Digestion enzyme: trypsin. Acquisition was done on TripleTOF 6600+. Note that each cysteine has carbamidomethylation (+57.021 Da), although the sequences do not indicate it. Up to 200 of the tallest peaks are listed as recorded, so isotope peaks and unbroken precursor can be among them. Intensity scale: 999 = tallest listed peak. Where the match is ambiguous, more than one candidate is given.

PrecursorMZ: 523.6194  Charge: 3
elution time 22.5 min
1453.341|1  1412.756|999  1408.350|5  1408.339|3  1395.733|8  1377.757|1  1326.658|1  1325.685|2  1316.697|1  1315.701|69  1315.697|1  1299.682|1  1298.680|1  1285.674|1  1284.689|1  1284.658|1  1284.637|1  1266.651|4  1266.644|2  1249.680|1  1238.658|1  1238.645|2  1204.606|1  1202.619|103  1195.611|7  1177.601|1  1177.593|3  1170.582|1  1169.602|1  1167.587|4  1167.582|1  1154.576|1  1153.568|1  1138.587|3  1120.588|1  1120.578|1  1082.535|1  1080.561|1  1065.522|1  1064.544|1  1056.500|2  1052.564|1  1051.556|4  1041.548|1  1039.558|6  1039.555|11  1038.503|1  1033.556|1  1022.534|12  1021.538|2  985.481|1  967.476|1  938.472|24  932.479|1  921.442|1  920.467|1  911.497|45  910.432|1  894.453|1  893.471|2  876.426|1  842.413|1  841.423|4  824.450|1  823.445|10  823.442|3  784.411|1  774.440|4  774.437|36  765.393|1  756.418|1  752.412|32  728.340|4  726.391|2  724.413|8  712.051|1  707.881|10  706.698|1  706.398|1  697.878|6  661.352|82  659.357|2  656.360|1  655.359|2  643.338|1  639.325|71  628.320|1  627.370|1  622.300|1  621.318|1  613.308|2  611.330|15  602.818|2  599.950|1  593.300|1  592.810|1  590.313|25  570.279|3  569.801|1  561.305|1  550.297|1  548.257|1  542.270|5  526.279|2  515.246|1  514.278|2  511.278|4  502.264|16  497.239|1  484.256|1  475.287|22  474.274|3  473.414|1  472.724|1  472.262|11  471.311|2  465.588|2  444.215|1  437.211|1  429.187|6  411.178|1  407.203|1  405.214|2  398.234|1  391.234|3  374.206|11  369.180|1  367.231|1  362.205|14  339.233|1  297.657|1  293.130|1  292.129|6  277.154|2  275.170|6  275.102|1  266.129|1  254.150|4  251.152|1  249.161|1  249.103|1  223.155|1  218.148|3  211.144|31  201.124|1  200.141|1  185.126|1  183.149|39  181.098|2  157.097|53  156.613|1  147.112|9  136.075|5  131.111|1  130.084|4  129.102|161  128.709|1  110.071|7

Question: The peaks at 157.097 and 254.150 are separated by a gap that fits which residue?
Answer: The distance between the peaks is 97.053, which fits the residue mass of proline (P), 97.053.

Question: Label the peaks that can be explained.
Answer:
- y1, 147.112
- y2, 218.148
- y3, 275.170
- y4, 362.205
- y5, 475.287
- y6, 590.313
- y7, 661.352
- y8, 774.437
- y9, 911.497
- y10, 1039.555
- y11, 1202.619
- y12, 1315.701
- y13, 1412.756
- y14++, 756.418
- b2, 157.097
- b3, 254.150
- b4, 367.231
- y1-NH3, 130.084
- y2-H2O, 200.141
- y2-NH3, 201.124
- y7-H2O, 643.338
- y10-H2O, 1021.538
- y10-NH3, 1022.534
- y10-H2O++, 511.278
- y11-H2O++, 592.810
- y11-NH3++, 593.300
- y12-NH3, 1298.680
- y13-NH3, 1395.733
- y13-H2O++, 697.878
- b12-NH3++, 639.325
- a2, 129.102
- internal-PL-CO, 183.149
- internal-PL, 211.144
- internal-HL-CO, 223.155
- internal-LY-CO, 249.161
- internal-HL, 251.152
- internal-LY, 277.154
- internal-YQ, 292.129
- internal-PLY, 374.206
- internal-LYQ, 405.214
- internal-YQH, 429.187
- internal-PLYQ, 502.264
- internal-LYQH, 542.270
- internal-PLYQHL, 752.412
- immonium H, 110.071
- immonium Y, 136.075
- internal-YQ isotope, 293.130
- y12-NH3 isotope, 1299.682
- y12 isotope, 1316.697

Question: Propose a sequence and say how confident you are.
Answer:
#1 GVPLYQHLADISGAK, probability 99%

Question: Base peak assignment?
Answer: m/z 1412.756 is due to y13, that is, the last 13 residues (PLYQHLADISGAK), charge 1+.